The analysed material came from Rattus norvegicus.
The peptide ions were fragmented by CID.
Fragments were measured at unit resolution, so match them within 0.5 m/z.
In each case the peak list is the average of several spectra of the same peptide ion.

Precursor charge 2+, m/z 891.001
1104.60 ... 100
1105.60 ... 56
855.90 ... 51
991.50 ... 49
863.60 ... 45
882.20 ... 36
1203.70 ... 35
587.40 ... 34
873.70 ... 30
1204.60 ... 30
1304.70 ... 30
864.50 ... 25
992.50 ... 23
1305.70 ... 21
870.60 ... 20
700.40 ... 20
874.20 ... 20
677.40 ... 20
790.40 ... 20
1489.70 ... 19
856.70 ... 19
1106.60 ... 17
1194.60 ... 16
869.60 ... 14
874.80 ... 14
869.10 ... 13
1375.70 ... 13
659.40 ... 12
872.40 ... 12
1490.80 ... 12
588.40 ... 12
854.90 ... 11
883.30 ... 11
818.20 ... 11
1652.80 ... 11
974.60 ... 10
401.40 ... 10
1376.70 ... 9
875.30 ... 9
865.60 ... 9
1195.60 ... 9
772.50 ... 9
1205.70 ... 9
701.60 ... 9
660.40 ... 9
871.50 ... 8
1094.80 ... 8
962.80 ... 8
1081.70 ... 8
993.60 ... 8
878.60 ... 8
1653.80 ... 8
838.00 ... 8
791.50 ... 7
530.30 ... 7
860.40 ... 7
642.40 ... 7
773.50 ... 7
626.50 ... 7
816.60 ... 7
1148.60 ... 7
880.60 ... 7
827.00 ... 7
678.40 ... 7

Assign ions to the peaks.
y3 +LLR (401.40), y4 +E (530.30), y5 +G (587.40), y6 +I (700.40), y7 +Y (863.60), y8 +Q (991.50), y9 +I (1104.60), y10 +V (1203.70), y11 +T (1304.70), y12 +A (1375.70), y13 +N (1489.70), y14 +Y (1652.80), y14++ (827.00), b6 (677.40), b7 +I (790.40), b10 +QYI (1194.60), b11++ +G (626.50), b6-H2O (659.40), prec-H2O++ (882.20), y5 isotope (588.40), b6 isotope (678.40), y6 isotope (701.60), b7 isotope (791.50), y7 isotope (864.50), y8 isotope (992.50), y9 isotope (1105.60), b10 isotope (1195.60), y10 isotope (1204.60), y11 isotope (1305.70), y12 isotope (1376.70), y13 isotope (1490.80), y14 isotope (1653.80)

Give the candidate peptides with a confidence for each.
KYNATVIQYIGELLR
Probability correct: 0.99
Alternatives: none

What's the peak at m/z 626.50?
What appears at m/z 626.50 is b11++, namely the first 11 residues (KYNATVIQYIG), charge 2+.

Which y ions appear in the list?
y3, y4, y5, y6, y7, y8, y9, y10, y11, y12, y13 and y14.

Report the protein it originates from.
Long-chain fatty acid transport protein 2 (Slc27a2, P97524), residues 303 to 317.

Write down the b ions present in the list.
b6, b7, b10 and b11.